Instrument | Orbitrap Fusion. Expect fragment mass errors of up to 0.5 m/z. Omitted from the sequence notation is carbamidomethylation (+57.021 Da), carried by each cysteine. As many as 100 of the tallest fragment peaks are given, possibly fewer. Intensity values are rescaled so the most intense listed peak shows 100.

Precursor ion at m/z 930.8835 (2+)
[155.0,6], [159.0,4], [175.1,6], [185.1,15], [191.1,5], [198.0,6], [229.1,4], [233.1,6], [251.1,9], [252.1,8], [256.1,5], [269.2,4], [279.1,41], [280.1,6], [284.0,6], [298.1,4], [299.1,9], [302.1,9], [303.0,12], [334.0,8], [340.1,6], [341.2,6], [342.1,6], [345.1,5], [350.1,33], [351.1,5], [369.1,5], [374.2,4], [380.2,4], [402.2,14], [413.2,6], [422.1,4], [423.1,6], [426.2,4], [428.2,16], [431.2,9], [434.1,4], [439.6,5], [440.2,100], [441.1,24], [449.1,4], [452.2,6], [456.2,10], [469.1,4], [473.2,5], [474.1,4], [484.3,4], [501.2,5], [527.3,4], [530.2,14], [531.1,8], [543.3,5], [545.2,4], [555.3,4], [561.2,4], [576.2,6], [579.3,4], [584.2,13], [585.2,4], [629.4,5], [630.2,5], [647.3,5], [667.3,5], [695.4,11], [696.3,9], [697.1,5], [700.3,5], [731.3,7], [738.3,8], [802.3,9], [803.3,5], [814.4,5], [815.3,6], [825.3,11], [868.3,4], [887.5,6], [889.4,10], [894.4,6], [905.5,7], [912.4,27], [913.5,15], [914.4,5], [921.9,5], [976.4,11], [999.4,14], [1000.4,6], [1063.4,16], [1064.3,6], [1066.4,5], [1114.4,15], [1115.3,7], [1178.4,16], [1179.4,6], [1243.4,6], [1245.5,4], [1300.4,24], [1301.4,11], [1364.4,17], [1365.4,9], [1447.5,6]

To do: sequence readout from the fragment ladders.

The precursor ion at m/z 930.8835 carries charge 2+, so its neutral mass is 1859.752 Da.

y ladder from the C-terminus, baseline water + proton = 19.018:
y? 185.1: +166.1 = a gap of unknown composition
y? 299.1: +114.0 = N
y? 428.2: +129.1 = E
y? 527.3: +99.1 = V
y? 584.2: +56.9 = G
y? 731.3: +147.1 = perhaps F, or M(+15.99)
y? 802.3: +71.0 = A
y? 889.4: +87.1 = S
y? 976.4: +87.0 = S
y? 1063.4: +87.0 = S
y? 1178.4: +115.0 = D
y? 1364.4: +186.0 = a gap that could be W, or A + D, or E + G, or S + V
Step from the last y ion to MH+: 496.4 = a gap of unknown composition

b series, reading in from the N-terminus, initial value a proton (1.007):
b2 279.1: +278.1 = a gap that could be D + Y, or F + M, or M + M(+15.99)
b3 350.1: +71.0 = A

The complement of y 1364.4 lies 147.3 from b 350.1: F

From these steps alone: {278.1}AF{186.0}DSSSA{147.1}GVEN{166.1}.

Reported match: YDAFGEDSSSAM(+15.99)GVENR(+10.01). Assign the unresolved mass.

Gap 278.1 -> YD (278.090)
Gap 186.0 -> GE (186.064)
Gap 147.1 -> M(+15.99) (147.035)
Gap 166.1 -> R(+10.01) (166.109)
The whole peptide comes to 1859.751 Da, against 1859.752 measured.

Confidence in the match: 99%
What each peak is: 185.1 -> y_1 | 299.1 -> y_2 | 428.2 -> y_3 | 527.3 -> y_4 | 584.2 -> y_5 | 731.3 -> y_6 | 802.3 -> y_7 | 889.4 -> y_8 | 976.4 -> y_9 | 1063.4 -> y_10 | 1178.4 -> y_11 | 1364.4 -> y_13 | 279.1 -> b_2 | 350.1 -> b_3 | 251.1 -> a_2 | 469.1 -> a_4 | 921.9 -> precursor-H2O²⁺ | 351.1 -> b_3 13C | 585.2 -> y_5 13C | 803.3 -> y_7 13C | 1064.3 -> y_10 13C | 1179.4 -> y_11 13C | 1365.4 -> y_13 13C